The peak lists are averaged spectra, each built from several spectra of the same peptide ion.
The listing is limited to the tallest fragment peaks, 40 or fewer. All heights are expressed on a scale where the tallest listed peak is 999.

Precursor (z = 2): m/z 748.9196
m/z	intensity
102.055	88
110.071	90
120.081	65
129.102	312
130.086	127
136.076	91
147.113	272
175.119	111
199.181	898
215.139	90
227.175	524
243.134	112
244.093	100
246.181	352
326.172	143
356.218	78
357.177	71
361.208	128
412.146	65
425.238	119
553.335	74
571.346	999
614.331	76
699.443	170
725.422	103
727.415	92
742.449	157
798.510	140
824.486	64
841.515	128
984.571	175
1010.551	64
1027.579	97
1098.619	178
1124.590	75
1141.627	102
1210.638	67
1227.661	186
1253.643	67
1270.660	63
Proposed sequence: ILENGEVK(carb)PLDVK - 0.99
Elemental formula: C66H113N17O22
Source protein: Co-chaperonin GroES (groES, P0A6F9)
Protein positions: 48-60
Taxon: Escherichia coli
Residues the ladder does not order: G5-E6, P9-L10
Peak assignments: 147.113 is y1, 246.181 is y2, 361.208 is y3, 571.346 is y5, 742.449 is y6, 841.515 is y7, 1027.579 is y9, 1141.627 is y10, 1270.660 is y11, 227.175 is b2, 356.218 is b3, 129.102 is y1-H2O, 130.086 is y1-NH3, 553.335 is y5-H2O, 725.422 is y6-NH3, 824.486 is y7-NH3, 1010.551 is y9-NH3, 1124.590 is y10-NH3, 1253.643 is y11-NH3, 199.181 is a2, 215.139 is int LE-CO, 243.134 is int LE, 244.093 is int EN, 326.172 is int PLD, 357.177 is int LEN, 425.238 is int PLDV, 102.055 is Imm-E

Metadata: Species: Escherichia coli. Fragmentation mode: HCD.